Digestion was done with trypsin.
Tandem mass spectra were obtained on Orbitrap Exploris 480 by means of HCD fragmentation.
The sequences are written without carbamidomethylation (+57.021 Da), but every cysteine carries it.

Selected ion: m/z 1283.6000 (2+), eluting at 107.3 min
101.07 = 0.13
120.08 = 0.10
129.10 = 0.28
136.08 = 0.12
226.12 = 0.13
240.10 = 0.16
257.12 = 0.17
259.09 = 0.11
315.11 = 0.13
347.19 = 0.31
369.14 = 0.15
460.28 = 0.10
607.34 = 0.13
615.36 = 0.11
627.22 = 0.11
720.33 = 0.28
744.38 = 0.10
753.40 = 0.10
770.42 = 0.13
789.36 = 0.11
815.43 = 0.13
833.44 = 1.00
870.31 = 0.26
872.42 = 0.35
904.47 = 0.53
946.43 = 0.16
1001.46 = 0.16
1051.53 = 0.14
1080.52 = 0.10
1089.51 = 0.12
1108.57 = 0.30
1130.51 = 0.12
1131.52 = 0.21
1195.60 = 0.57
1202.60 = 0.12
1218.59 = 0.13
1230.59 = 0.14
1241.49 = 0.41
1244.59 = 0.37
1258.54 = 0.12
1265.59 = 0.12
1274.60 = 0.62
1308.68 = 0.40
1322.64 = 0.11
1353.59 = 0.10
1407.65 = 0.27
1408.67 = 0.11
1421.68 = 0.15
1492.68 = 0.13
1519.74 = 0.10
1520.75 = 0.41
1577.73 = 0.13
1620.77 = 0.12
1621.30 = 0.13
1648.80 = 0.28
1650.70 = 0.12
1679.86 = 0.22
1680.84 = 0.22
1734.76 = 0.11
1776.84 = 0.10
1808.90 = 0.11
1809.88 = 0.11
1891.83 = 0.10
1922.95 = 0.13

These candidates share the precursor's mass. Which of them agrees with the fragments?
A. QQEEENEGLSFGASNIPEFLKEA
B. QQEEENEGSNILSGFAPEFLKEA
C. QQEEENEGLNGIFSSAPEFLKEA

Pick B, QQEEENEGSNILSGFAPEFLKEA. Matched b and y ion counts: 8 for A, 14 for B and 9 for C.

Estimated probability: 99%
Peak identities: 101.07 is a1, 120.08 is imm F, 240.10 is b2-NH3, 257.12 is b2, 259.09 is int EE, 347.19 is y3, 369.14 is b3-NH3, 460.28 is y4, 607.34 is y5, 627.22 is b5-NH3, 815.43 is y7-H2O, 833.44 is y7, 870.31 is b7-NH3, 904.47 is y8, 1051.53 is y9, 1108.57 is y10, 1195.60 is y11, 1241.49 is b11-NH3, 1258.54 is b11, 1274.60 is p-H2O²⁺, 1308.68 is y12, 1353.59 is b12-H2O, 1679.86 is y16, 1808.90 is y17, 1922.95 is y18